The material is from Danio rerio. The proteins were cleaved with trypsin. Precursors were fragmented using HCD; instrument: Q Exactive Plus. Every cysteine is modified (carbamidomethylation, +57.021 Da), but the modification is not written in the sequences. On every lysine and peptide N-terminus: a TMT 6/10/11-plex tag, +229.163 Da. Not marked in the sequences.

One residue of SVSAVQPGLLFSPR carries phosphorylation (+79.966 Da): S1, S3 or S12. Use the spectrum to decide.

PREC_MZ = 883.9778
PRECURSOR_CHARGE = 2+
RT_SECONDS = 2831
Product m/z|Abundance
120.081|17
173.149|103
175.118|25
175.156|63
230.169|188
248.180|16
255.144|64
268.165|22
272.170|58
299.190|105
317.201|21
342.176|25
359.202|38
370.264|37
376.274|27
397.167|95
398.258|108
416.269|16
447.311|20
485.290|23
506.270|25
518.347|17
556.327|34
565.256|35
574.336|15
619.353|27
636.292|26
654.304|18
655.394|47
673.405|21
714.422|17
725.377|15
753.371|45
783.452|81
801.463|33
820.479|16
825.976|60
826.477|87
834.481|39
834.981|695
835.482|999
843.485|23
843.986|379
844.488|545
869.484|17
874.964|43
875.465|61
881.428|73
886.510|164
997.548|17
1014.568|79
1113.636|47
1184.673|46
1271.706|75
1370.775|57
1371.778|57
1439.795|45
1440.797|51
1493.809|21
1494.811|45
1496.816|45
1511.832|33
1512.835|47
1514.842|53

b1 at 397.167, y12 at 1271.706 and y13 at 1370.775 will fit S1 but will not fit S3. The observation of b1 at 397.167, y8 at 886.510 and y9 at 1014.568 is consistent with S1 and inconsistent with S12. S1 is the modified position, so the peptide reads S[+79.9663]VSAVQPGLLFSPR.

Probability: 0.99
Fragment ions:
- 120.081: immonium F
- 175.118: y1
- 230.169: whole tag
- 255.144: y2-NH3
- 268.165: int PGL
- 272.170: y2
- 342.176: y3-NH3
- 359.202: y3
- 397.167: b1
- 398.258: b2-H3PO4
- 485.290: b3-H3PO4
- 506.270: y4
- 556.327: b4-H3PO4
- 565.256: b3-H2O
- 619.353: y5
- 636.292: b4-H2O
- 654.304: b4
- 655.394: b5-H3PO4
- 714.422: y6-H2O
- 725.377: a5
- 753.371: b5
- 783.452: b6-H3PO4
- 834.981: prec-H3PO4++
- 835.482: prec-H3PO4++ isotope
- 869.484: y8-NH3
- 874.964: prec-H2O++
- 875.465: prec-NH3++
- 881.428: b6
- 886.510: y8
- 997.548: y9-NH3
- 1014.568: y9
- 1113.636: y10
- 1184.673: y11
- 1271.706: y12
- 1370.775: y13
- 1371.778: y13 isotope